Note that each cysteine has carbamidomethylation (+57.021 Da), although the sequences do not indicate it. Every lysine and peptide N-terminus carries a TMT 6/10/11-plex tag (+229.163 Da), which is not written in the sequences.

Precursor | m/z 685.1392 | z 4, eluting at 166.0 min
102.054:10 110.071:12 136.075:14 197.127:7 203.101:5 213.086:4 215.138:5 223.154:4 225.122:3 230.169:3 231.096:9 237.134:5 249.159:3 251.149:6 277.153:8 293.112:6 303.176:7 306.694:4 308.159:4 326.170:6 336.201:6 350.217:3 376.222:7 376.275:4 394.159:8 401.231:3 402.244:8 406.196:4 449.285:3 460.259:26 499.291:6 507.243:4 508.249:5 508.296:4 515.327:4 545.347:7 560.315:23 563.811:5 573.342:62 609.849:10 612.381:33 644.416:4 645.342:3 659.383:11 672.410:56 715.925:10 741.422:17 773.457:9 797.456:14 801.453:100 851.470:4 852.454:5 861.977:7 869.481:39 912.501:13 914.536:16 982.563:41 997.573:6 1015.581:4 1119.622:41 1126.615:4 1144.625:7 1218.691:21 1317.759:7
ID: TELVELTEYLVVHLQEPLVAGR
Assignment confidence: very strong
Mass error: +0.4 ppm
Matched intensity: 95%
Bond coverage: 18 of 21
Precursor neutral mass: 2736.528 Da
Order not shown by the fragments: T1-E2, A20-R22
Annotated peaks: 303.176 is y3 +AGR, 402.244 is y4 +V, 515.327 is y5 +L, 612.381 is y6 +P, 306.694 is y6(2+), 741.422 is y7 +E, 869.481 is y8 +Q, 982.563 is y9 +L, 1119.622 is y10 +H, 560.315 is y10(2+), 1218.691 is y11 +V, 609.849 is y11(2+), 1317.759 is y12 +V, 659.383 is y12(2+), 715.925 is y13(2+) +L, 797.456 is y14(2+) +Y, 861.977 is y15(2+) +E, 912.501 is y16(2+) +T, 460.259 is b2 +TE, 573.342 is b3 +L, 672.410 is b4 +V, 801.453 is b5 +E, 914.536 is b6 +L, 1015.581 is b7 +T, 1144.625 is b8 +E, 851.470 is y8-H2O, 852.454 is y8-NH3, 997.573 is b7-H2O, 1126.615 is b8-H2O, 545.347 is a3, 644.416 is a4, 773.457 is a5, 197.127 is internal LT-H2O, 203.101 is internal TE-CO, 213.086 is internal TE-H2O, 215.138 is internal LT, 223.154 is internal HL-CO, 231.096 is internal TE, 237.134 is internal VH, 249.159 is internal YL-CO, 251.149 is internal HL, 277.153 is internal YL, 293.112 is internal EY, 336.201 is internal VVH, 350.217 is internal VHL, 376.222 is internal YLV, 394.159 is internal TEY, 406.196 is internal EYL, 449.285 is internal LVVH, 507.243 is internal LTEY, 508.249 is internal HLQE, 102.054 is Imm-E, 110.071 is Imm-H, 136.075 is Imm-Y, 230.169 is whole tag

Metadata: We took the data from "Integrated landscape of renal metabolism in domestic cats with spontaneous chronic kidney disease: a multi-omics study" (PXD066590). Sampled organism(s): Felis catus. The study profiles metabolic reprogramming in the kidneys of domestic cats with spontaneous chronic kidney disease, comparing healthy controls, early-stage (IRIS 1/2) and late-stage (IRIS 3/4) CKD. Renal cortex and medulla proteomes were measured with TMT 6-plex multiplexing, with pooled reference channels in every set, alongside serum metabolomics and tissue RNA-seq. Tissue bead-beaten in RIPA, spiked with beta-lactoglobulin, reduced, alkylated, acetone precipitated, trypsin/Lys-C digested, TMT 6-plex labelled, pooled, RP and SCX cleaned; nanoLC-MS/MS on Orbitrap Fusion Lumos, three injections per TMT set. Conditions of this sample: material: kidney cortex. The sample was digested using trypsin. Note that the instrument was Orbitrap Fusion Lumos.